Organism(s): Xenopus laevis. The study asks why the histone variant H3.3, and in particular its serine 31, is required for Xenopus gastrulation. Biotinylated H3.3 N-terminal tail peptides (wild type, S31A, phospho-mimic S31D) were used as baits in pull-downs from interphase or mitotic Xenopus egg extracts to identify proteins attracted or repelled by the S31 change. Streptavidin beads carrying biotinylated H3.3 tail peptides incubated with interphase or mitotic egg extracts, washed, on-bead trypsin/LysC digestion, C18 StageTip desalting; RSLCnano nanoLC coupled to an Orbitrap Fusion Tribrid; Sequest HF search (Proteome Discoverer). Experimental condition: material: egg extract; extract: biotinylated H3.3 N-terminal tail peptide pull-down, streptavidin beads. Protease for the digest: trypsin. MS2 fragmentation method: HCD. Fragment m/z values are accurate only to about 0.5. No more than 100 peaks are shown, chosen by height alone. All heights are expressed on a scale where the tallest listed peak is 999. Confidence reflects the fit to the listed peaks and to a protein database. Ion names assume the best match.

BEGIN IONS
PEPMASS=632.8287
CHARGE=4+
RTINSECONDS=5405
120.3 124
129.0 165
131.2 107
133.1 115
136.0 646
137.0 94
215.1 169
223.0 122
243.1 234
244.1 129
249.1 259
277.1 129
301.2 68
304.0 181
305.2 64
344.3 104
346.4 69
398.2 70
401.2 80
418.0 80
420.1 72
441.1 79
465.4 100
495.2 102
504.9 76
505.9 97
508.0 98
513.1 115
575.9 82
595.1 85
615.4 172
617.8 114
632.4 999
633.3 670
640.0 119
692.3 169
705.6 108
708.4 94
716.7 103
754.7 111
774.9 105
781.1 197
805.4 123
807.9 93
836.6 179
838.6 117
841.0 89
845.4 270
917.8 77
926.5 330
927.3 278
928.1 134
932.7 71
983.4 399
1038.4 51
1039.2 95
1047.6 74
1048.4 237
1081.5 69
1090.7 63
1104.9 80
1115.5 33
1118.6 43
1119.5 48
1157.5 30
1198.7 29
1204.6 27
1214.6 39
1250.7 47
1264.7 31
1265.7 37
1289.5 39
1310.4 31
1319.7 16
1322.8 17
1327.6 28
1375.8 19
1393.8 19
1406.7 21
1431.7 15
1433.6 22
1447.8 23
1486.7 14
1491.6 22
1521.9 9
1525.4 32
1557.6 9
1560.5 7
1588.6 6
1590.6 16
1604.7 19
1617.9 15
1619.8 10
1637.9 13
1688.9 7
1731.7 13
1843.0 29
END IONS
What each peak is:
692.3  y6
805.4  y7
1431.7  y12
716.7  y12 2+
781.1  y13 2+
1688.9  y14
845.4  y14 2+
926.5  y15 2+
983.4  y16 2+
1047.6  y17 2+
129.0  y1-H2O
344.3  y3-H2O
304.0  b3-H2O
131.2  a2
136.0  Y immonium
Peptide matches: {"ASYLEIYQEEIRDLLSKDQSK": "90%"}
Modified residues: none; Molecular formula: C111H178N28O39; Precursor mass error: +2.0 ppm; Observed mass: 2527.286 Da; Residues whose order the peaks leave open: A1-L4, E10-L14, S16-K21